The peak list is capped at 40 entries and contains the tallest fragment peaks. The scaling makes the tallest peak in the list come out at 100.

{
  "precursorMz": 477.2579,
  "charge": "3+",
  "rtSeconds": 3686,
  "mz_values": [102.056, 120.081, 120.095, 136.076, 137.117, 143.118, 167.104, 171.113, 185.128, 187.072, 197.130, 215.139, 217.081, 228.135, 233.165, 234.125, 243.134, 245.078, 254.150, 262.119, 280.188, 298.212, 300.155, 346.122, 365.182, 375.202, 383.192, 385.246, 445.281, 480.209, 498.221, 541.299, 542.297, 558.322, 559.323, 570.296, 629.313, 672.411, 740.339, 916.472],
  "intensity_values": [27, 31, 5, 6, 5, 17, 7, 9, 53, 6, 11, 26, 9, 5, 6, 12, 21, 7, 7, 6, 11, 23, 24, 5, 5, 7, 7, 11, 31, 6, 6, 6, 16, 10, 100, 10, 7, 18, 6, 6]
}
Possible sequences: {"LEGLTDEINFLR(+10.01)": 0.99}
Formula: C57[13C]6H102N12[15N]4O21
Monoisotopic mass: 1428.7488 Da
Error: +2.1 ppm
Share of listed intensity explained: 79%
Cleavages seen: 9 of 11
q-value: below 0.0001
Protein: Keratin, type II cytoskeletal 8 (KRT8, P05787)
Position in protein: 214-225
Observed mass: 1428.752 Da
Order not shown by the fragments: L1-E2, L4-T5
Identified fragments: y1 = 185.128, y2 = 298.212, y3 = 445.281, y4 = 559.323, y5 = 672.411, y7 = 916.472, b2 = 243.134, b3 = 300.155, b6 = 629.313, y4-NH3 = 542.297, a2 = 215.139, internal-GL-CO = 143.118, internal-GL = 171.113, internal-EG = 187.072, internal-TD = 217.081, internal-IN = 228.135, internal-NF-CO = 234.125, internal-DE = 245.078, internal-NF = 262.119, internal-TDE = 346.122, internal-INF = 375.202, E immonium = 102.056, F immonium = 120.081

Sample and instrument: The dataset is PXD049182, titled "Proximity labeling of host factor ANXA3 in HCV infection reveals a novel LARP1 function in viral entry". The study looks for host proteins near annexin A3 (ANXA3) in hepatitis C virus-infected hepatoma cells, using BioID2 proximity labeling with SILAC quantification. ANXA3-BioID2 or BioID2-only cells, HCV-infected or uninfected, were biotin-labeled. The sample: organism: Homo sapiens; hepatitis C virus; strain: Huh7.5; material: cell lysate streptavidin pull-down; extract: biotinylated proteins, streptavidin enrichment, in-gel trypsin digest. Enzyme used for proteolysis: trypsin. Acquired on Q Exactive with HCD.